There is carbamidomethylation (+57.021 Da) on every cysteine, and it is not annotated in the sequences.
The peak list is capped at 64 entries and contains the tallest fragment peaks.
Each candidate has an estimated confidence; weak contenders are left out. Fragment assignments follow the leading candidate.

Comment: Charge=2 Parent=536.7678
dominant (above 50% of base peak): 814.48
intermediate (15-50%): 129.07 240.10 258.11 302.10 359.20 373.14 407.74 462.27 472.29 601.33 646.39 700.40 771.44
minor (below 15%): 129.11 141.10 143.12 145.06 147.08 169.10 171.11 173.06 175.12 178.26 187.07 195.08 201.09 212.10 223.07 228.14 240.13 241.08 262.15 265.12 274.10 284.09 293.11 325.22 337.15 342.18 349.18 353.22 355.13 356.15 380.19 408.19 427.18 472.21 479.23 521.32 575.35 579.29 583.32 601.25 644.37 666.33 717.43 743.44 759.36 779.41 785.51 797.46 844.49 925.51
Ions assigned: 175.12 y1 +R | 262.15 y2 +S | 359.20 y3 +P | 472.29 y4 +I | 601.33 y5 +E | 700.40 y6 +V | 771.44 y7 +A | 173.06 b2 +DG | 302.10 b3 +E | 373.14 b4 +A | 472.21 b5 +V | 342.18 y3-NH3 | 583.32 y5-H2O | 284.09 b3-H2O | 355.13 b4-H2O | 145.06 a2 | 274.10 a3 | 240.10 int(GEA-H2O) | 258.11 int(GEA)
Top candidate: DGEAVEIPSR
Probability correct: 99%
Modified residues: none | Molecular formula: C44H73N13O18 | Monoisotopic mass: 1071.5197 Da | Precursor error: +1.3 ppm | Share of listed intensity explained: 42% | Bond coverage: 8 of 9 | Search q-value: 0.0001

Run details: Species: Rhizobium etli CFN 42. The sample: strain: CFN42; material: free-living cells; setting: free-living culture; time: 6 h growth; medium: minimal medium with ammonium chloride and succinate. enzyme=trypsin. Acquired on LTQ with HCD.